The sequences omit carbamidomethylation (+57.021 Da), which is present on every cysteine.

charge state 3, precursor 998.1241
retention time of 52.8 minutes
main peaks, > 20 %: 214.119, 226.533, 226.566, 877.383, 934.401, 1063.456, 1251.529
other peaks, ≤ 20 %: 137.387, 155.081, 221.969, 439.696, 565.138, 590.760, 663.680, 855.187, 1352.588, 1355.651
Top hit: VNEDGATFIHTSTPGLTSTEGPGATCESR
Conf.: 60%
Ion assignments:
877.383  y8
934.401  y9
1063.456  y10
1251.529  y12
1352.588  y13
214.119  b2
155.081  int PG

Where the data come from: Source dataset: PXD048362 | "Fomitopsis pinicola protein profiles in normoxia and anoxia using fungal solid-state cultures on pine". Material from Fomitopsis pinicola was analysed. Protein digestion was performed with trypsin. The instrument was Orbitrap Exploris 480.